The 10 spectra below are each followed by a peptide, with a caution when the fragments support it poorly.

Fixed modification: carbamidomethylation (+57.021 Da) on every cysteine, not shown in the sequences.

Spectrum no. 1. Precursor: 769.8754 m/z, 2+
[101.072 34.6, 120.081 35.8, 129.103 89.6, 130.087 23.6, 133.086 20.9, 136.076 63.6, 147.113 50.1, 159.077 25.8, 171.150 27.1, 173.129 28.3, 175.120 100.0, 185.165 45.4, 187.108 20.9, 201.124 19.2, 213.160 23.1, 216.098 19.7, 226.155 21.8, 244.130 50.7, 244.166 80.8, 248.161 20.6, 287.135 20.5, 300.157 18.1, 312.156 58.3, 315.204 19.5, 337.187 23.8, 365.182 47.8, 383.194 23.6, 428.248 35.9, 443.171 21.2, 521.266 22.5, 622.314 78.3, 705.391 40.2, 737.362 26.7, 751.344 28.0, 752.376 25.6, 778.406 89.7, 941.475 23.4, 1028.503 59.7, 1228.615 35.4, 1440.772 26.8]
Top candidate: (pyro)-QLSAQSYGVTSSTAR
Probability: 99%
Modifications: cyclisation to pyroglutamate on the N-terminus
Precursor mass error: -0.7 ppm
Matched intensity: 41%
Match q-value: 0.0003
Protein: Nuclear pore complex protein Nup153 (NUP153, P49790)
Order not shown by the fragments: Q1-S3, G8-V9, S11-A14
Interpreted peaks:
| m/z | ion |
|---|---|
| 175.120 | y1 |
| 778.406 | y8 |
| 622.314 | y6 |
| 136.076 | Y immonium |
| 1028.503 | y10 |
| 312.156 | b3 |
| 365.182 | b4-H2O |
| 101.072 | Q immonium |
| 383.194 | b4 |
| 941.475 | y9 |
| 521.266 | y5 |
| 287.135 | int(SAQ) |

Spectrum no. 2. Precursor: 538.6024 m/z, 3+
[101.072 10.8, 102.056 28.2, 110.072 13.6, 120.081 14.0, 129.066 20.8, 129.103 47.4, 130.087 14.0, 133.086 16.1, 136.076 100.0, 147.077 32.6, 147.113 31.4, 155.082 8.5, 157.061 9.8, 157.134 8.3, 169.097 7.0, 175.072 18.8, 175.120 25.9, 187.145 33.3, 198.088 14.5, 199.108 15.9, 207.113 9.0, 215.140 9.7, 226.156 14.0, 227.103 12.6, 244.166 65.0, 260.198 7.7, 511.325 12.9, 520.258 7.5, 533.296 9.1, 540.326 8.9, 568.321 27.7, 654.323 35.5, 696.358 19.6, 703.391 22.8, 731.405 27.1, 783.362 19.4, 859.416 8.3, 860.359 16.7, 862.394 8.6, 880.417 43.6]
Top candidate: SSEGSAHNVAYPGIPK
Probability: 90%
Modifications: none
Precursor mass error: +0.5 ppm
Matched intensity: 45%
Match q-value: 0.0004
Protein: Histone-lysine N-methyltransferase 2A (KMT2A, Q03164)
Order not shown by the fragments: E3-Y11, P12-I14
Interpreted peaks:
| m/z | ion |
|---|---|
| 136.076 | Y immonium |
| 244.166 | y2 |
| 129.103 | y1-H2O |
| 147.077 | a2 |
| 147.113 | y1 |
| 102.056 | E immonium |
| 175.072 | b2 |
| 130.087 | y1-NH3 |
| 226.156 | y2-H2O |
| 110.072 | H immonium |
| 511.325 | y5 |
| 157.061 | b2-H2O |

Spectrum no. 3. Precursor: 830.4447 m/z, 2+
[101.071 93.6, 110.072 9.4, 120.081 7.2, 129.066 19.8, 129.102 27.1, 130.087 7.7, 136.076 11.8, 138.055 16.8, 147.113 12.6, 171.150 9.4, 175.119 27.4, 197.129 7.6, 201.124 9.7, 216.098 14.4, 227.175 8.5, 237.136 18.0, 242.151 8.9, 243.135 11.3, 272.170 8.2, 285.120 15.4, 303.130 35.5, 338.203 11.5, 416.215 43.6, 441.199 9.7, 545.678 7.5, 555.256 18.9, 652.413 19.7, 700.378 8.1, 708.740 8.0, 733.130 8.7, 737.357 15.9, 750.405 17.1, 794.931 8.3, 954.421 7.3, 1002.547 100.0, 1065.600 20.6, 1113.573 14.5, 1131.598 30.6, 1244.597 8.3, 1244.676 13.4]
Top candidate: SSQLLEPAVEETTKK
Probability: 90%
Modifications: none
Precursor mass error: +1.3 ppm
Matched intensity: 52%
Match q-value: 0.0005
Protein: Protein ELYS (AHCTF1, Q8WYP5)
Order not shown by the fragments: S1-Q3, P7-K14
Interpreted peaks:
| m/z | ion |
|---|---|
| 1002.547 | y9 |
| 101.071 | Q immonium |
| 416.215 | b4 |
| 303.130 | b3 |
| 1131.598 | y10 |
| 129.102 | y1-H2O |
| 285.120 | b3-H2O |
| 1113.573 | y10-H2O |
| 1244.676 | y11 |
| 147.113 | y1 |
| 130.087 | y1-NH3 |

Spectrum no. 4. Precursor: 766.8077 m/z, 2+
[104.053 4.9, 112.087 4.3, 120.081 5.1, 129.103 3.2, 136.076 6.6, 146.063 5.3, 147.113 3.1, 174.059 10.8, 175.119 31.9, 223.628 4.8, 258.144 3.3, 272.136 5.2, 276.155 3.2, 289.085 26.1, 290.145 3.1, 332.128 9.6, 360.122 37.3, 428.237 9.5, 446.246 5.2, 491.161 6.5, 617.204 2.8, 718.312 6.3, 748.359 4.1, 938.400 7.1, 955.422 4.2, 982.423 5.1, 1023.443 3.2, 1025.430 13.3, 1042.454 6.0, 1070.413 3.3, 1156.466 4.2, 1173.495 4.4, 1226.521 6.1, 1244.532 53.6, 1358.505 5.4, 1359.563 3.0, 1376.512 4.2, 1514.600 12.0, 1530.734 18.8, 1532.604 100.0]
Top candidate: (ac)-MSGLSFSEMEGCR
Probability: 60%
Interpreted peaks:
| m/z | ion |
|---|---|
| 175.119 | y1 |
| 174.059 | b1 |
| 1358.505 | b12 |
| 146.063 | a1 |
| 120.081 | F immonium |
| 104.053 | M immonium |
| 112.087 | R-NH3 immonium |
| 1359.563 | y12 |

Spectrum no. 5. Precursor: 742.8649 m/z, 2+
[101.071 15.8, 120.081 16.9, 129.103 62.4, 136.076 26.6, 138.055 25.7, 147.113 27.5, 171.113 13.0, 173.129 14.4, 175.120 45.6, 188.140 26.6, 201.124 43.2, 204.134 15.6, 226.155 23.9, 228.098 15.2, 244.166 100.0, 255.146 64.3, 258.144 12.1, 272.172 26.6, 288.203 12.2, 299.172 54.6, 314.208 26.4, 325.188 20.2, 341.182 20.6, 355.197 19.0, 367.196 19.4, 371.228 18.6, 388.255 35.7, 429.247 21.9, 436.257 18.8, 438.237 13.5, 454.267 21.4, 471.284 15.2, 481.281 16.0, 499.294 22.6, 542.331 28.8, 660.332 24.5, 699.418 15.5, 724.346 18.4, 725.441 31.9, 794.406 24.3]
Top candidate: ASSSSGTIVQEAYGK
Probability: 90%
Modifications: none
Precursor mass error: -0.1 ppm
Matched intensity: 20%
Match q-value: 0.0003
Protein: Nesprin-2 (SYNE2, Q8WXH0)
Order not shown by the fragments: A1-I8, V9-E11
Interpreted peaks:
| m/z | ion |
|---|---|
| 129.103 | y1-H2O |
| 147.113 | y1 |
| 136.076 | Y immonium |
| 794.406 | y7 |
| 367.196 | y3 |
| 101.071 | Q immonium |
| 204.134 | y2 |
| 228.098 | b3-H2O |
| 438.237 | y4 |

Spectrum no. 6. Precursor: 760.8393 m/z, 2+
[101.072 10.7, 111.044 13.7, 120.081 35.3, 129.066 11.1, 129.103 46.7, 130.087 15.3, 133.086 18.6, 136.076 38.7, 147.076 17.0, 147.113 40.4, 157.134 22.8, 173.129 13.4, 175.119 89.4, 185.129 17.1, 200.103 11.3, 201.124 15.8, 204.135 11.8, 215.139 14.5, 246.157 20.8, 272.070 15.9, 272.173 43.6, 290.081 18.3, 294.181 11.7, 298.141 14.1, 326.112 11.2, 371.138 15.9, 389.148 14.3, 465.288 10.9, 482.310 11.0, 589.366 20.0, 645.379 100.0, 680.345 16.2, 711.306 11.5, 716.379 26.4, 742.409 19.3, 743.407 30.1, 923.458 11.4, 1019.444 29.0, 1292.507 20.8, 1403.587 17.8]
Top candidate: ECVLPGGETAGDMGK
Probability: 90%
Modifications: only the fixed ones
Precursor mass error: -0.4 ppm
Matched intensity: 22%
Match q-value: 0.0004
Protein: DNA mismatch repair protein Msh2 (MSH2, P43246)
Order not shown by the fragments: E1-C2, P5-M13
Interpreted peaks:
| m/z | ion |
|---|---|
| 129.103 | y1-H2O |
| 147.113 | y1 |
| 1019.444 | y11 |
| 290.081 | b2 |
| 272.070 | b2-H2O |
| 371.138 | b3-H2O |
| 130.087 | y1-NH3 |
| 389.148 | b3 |
| 204.135 | y2 |

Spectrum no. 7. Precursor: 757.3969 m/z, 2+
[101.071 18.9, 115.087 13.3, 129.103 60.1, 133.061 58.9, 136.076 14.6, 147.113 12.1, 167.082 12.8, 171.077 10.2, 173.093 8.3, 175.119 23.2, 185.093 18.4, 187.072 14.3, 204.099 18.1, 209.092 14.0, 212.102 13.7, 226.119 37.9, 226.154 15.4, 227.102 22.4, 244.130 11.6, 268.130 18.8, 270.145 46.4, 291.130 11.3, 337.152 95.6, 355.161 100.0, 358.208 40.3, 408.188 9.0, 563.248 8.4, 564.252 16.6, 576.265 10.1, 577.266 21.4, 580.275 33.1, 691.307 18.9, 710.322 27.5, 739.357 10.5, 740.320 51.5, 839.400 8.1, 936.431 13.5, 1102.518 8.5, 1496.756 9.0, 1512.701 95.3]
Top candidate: KPSVSEEVQATPNK
Probability: 90%
Modifications: none
Precursor mass error: +0.6 ppm
Matched intensity: 18%
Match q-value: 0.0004
Protein: G patch domain-containing protein 8 (GPATCH8, Q9UKJ3)
Order not shown by the fragments: K1-P2, S3-V4, S5-T11, P12-N13
Interpreted peaks:
| m/z | ion |
|---|---|
| 129.103 | y1-H2O |
| 358.208 | y3 |
| 101.071 | Q immonium |
| 226.154 | b2 |
| 147.113 | y1 |
| 244.130 | y2-NH3 |
| 739.357 | b7-H2O |
| 1102.518 | y10 |
| 839.400 | b8-NH3 |

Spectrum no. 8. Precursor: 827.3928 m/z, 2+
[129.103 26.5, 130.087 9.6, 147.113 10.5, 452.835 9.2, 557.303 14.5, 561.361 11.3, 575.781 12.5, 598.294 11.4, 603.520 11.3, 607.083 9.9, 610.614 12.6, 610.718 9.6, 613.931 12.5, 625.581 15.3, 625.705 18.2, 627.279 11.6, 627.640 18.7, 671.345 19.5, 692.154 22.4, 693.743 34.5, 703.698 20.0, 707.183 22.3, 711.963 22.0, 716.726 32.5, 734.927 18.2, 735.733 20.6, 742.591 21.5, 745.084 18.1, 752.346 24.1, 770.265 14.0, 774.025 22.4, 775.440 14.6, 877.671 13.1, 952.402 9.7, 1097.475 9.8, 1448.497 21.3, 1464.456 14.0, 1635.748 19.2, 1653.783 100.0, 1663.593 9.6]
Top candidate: RSEPQPEEGSPAGGQK
Probability: 60%
Interpreted peaks:
| m/z | ion |
|---|---|
| 1653.783 | precursor |
| 129.103 | y1-H2O |
| 557.303 | y6 |
| 598.294 | b5 |
| 147.113 | y1 |
| 1097.475 | b10 |
| 130.087 | y1-NH3 |

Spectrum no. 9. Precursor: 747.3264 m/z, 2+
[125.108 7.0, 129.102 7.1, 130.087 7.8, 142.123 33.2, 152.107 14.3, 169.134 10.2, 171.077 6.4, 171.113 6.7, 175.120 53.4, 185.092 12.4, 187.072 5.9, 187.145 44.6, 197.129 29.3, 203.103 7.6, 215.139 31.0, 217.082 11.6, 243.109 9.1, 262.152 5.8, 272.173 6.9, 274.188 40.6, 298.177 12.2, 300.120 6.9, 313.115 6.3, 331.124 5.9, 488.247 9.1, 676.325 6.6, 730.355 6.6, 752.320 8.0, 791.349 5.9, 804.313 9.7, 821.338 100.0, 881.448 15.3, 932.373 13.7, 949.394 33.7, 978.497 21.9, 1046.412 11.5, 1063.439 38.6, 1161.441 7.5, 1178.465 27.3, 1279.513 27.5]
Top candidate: VAMGSEQDSTPESR
Probability: 90%
Modifications: none
Precursor mass error: -5.4 ppm
Matched intensity: 12%
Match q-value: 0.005
Protein: Histone-lysine N-methyltransferase, H3 lysine-36 specific (NSD1, Q96L73)
Order not shown by the fragments: V1-A2, M3-Q7, S9-T10, P11-E12
Interpreted peaks:
| m/z | ion |
|---|---|
| 175.120 | y1 |
| 488.247 | y4 |
| 171.113 | b2 |
| 676.325 | y6 |
| 791.349 | y7 |
| 262.152 | y2 |

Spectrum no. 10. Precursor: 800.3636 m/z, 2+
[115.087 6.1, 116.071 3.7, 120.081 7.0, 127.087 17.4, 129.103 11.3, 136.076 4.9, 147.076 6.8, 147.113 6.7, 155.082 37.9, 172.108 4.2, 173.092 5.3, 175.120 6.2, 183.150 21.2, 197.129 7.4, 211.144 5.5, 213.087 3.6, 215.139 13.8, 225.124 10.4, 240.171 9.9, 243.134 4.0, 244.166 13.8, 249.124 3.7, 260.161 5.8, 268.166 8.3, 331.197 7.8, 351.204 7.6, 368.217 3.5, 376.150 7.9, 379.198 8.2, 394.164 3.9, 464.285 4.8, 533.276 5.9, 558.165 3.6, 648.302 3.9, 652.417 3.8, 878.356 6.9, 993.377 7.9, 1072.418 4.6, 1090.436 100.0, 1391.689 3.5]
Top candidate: ELGPLPDDDDMASPK
Probability: 99%
Modifications: none
Precursor mass error: -0.5 ppm
Matched intensity: 74%
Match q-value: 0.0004
Protein: Protein polybromo-1 (PBRM1, Q86U86)
Order not shown by the fragments: E1-L2, G3-L5, M11-A12
Interpreted peaks:
| m/z | ion |
|---|---|
| 1090.436 | y10 |
| 155.082 | int(GP) |
| 183.150 | int(PL-CO) |
| 127.087 | int(GP-CO) |
| 215.139 | a2 |
| 244.166 | y2 |
| 129.103 | y1-H2O |
| 225.124 | b2-H2O |
| 268.166 | int(LGP) |
| 379.198 | b4-H2O |
| 993.377 | y9 |
| 331.197 | y3 |
| 878.356 | y8 |
| 147.113 | y1 |
| 533.276 | y5 |
| 211.144 | int(PL) |
| 1072.418 | y10-H2O |
| 243.134 | b2 |
| 648.302 | y6 |
| 558.165 | int(PDDDD) |
| 213.087 | int(PD) |

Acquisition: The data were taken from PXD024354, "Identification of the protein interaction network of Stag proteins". The sample originates from Homo sapiens. The digesting enzyme was trypsin. The spectra were recorded on Q Exactive. Peaks come from MaxQuant's processed lists, in which most multiply charged fragments are given as 1+.